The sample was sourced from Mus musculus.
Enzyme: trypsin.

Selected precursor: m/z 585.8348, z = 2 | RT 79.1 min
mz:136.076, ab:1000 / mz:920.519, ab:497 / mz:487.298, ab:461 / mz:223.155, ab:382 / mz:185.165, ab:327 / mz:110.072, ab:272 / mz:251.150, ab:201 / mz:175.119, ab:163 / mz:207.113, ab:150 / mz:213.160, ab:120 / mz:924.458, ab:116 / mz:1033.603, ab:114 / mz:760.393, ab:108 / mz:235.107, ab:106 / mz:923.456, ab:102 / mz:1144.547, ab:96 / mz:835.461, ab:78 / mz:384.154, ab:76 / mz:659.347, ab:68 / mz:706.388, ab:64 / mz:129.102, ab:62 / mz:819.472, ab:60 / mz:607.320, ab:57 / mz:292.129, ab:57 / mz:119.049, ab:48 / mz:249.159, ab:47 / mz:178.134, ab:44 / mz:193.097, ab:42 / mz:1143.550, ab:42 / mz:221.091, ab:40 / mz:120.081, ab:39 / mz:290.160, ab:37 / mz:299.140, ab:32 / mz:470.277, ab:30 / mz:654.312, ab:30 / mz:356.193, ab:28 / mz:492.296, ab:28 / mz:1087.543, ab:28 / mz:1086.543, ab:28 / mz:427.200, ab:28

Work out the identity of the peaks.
[(920.519, "y8"), (223.155, "a2"), (110.072, "immonium H"), (251.150, "b2"), (175.119, "y1"), (1033.603, "y9"), (706.388, "y6"), (819.472, "y7"), (607.320, "y5"), (120.081, "immonium F"), (356.193, "y3-NH3")]

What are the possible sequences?
HITLVFSPTR, 99%
Likely co-fragmented peptide: VLYAYGYYTGDPSKR/3 at m/z 584.96, with b2 213.160, y4 487.298, y6 659.347, y7 760.393, y8 923.456, y10 1143.550